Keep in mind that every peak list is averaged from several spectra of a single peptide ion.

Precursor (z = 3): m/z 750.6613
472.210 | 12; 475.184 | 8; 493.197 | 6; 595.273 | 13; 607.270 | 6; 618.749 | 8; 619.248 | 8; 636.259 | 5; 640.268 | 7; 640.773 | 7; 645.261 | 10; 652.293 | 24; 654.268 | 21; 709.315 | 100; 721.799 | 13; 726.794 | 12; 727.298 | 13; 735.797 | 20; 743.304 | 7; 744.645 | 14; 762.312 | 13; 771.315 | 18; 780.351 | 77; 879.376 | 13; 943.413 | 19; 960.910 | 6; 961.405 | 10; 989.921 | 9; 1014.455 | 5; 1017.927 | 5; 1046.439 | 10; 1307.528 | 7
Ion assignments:
| m/z | ion |
|---|---|
| 595.27 | y7 |
| 652.29 | y8 |
| 709.32 | y9 |
| 780.35 | y10 |
| 943.41 | y11 |
| 472.21 | y11^2+ |
| 1014.46 | y12 |
| 743.30 | y17^2+ |
| 879.38 | y20^2+ |
| 960.91 | y21^2+ |
| 1017.93 | y23^2+ |
| 1046.44 | y24^2+ |
| 493.20 | b6 |
| 618.75 | b14^2+ |
| 1307.53 | b15 |
| 654.27 | b15^2+ |
| 735.80 | b16^2+ |
| 771.32 | b17^2+ |
| 475.18 | b6-18 |
| 645.26 | b15-18^2+ |
| 726.79 | b16-18^2+ |
| 762.31 | b17-18^2+ |
| 744.65 | precursor-18^3+ |
| 619.25 | b14^2+ M+1 |
| 727.30 | b16-18^2+ M+1 |
| 961.41 | y21^2+ M+1 |
Candidate peptides:
1) GTGGGYGSKPSGDDAYAGGGGGGYGK (probable)
Share of listed intensity explained: 91%
Residues whose order the peaks leave open: G1-T2, G7-K9, P10-D14, G20-K26

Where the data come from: The sample material stems from Zea mays. Fragmentation technique: CID.